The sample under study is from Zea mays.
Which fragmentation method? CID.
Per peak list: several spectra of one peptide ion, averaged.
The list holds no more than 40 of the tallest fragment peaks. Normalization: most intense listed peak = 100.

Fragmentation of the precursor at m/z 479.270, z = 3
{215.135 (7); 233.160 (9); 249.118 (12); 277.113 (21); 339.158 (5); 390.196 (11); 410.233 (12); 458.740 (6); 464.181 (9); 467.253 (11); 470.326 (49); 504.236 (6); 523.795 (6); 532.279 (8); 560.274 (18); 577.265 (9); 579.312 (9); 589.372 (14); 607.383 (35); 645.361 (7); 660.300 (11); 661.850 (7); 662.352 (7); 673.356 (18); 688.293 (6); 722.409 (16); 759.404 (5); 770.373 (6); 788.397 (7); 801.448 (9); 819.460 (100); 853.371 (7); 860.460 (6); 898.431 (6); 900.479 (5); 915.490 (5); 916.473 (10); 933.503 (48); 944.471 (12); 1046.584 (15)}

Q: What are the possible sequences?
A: IFEINPDHPIIK (99%)

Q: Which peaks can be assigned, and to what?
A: y4 470.33, y5 607.38, y6 722.41, y7 819.46, y7^2 410.23, y8 933.50, y8^2 467.25, y9 1046.58, y9^2 523.80, y11^2 661.85, b3 390.20, y7-H2O 801.45, y8-H2O 915.49, y8-NH3 916.47, y8-NH3^2 458.74, y10-H2O^2 579.31, a2 233.16, internal FE-CO 249.12, internal FE 277.11, internal NPDH 464.18, internal FEIN 504.24, internal PDHPI 560.27, internal PDHPII 673.36, y11^2 M+1 662.35

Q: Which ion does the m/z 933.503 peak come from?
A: The ion at m/z 933.503 is y8, corresponding to the last 8 residues (NPDHPIIK), charge 1+.

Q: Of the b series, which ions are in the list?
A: b3.

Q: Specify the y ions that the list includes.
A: y4, y5, y6, y7, y8, y9 and y11.

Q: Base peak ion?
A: You are looking at y7 at m/z 819.460, which corresponds to the last 7 residues (PDHPIIK), charge 1+.